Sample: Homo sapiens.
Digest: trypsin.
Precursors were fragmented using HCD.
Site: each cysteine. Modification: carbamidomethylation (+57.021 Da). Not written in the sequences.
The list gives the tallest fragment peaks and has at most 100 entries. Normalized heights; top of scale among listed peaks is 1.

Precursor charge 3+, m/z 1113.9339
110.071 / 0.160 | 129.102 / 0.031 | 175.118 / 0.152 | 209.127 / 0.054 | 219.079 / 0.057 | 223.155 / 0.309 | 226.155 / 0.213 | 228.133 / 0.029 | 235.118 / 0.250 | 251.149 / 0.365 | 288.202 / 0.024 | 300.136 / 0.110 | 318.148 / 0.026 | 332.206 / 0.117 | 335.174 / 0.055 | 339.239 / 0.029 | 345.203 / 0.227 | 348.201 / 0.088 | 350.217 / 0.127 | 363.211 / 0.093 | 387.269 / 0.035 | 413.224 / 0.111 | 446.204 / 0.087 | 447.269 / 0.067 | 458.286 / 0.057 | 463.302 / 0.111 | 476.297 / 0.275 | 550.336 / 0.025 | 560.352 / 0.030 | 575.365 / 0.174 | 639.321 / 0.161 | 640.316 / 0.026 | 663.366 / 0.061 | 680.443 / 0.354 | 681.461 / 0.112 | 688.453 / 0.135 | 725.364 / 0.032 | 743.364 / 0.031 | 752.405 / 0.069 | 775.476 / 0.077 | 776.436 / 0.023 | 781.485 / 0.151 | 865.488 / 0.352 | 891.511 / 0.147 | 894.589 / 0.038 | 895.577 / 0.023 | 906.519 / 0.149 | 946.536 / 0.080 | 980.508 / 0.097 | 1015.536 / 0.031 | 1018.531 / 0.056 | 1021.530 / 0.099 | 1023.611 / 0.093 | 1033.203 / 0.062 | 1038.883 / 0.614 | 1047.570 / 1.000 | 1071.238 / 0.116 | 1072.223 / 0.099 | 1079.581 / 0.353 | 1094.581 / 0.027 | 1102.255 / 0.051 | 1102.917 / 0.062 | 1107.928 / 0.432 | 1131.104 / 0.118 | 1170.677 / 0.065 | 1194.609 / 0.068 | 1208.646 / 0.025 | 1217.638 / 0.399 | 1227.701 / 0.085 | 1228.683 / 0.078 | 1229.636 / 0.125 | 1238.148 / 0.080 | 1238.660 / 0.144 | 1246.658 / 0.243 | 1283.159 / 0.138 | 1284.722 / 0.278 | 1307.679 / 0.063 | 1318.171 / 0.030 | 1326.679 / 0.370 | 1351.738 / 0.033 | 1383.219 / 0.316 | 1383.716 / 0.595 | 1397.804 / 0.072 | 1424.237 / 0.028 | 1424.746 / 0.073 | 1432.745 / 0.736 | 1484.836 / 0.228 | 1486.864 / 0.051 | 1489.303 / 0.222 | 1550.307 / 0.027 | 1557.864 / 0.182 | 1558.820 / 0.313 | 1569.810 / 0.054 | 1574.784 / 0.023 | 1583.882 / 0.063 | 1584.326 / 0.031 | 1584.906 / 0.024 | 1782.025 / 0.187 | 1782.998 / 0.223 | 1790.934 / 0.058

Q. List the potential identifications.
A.
  KPHIVISMPQDFRPVSSIIDVDILPETHR (0.99)

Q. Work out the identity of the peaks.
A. {"imm H": 110.07, "y1": 175.12, "b2-NH3": 209.13, "internal SM": 219.08, "internal HI-CO": 223.16, "b2": 226.16, "internal PH": 235.12, "internal HI": 251.15, "b3-H2O": 345.20, "internal PHI": 348.20, "internal HIV": 350.22, "b3": 363.21, "y3": 413.22, "internal PHIV": 447.27, "b4-H2O": 458.29, "internal HIVI": 463.30, "b4": 476.30, "internal PHIVI": 560.35, "b5": 575.37, "y5": 639.32, "b6": 688.45, "y6": 752.41, "b7": 775.48, "y7": 865.49, "b8": 906.52, "y8": 980.51, "y27+++": 1038.88, "y18++": 1047.57, "y28+++": 1071.24, "y9": 1079.58, "p-H2O+++": 1107.93, "b20++": 1131.10, "y10": 1194.61, "y21-H2O++": 1208.65, "y21++": 1217.64, "b11-NH3": 1229.64, "b22++": 1238.15, "b22++ M+1": 1238.66, "b11": 1246.66, "y22++": 1283.16, "y11": 1307.68, "y23-NH3++": 1318.17, "y23++": 1326.68, "y24++": 1383.22, "y24++ M+1": 1383.72, "y25-NH3++": 1424.24, "y25-NH3++ M+1": 1424.75, "y25++": 1432.75, "y26++": 1489.30, "y16": 1790.93}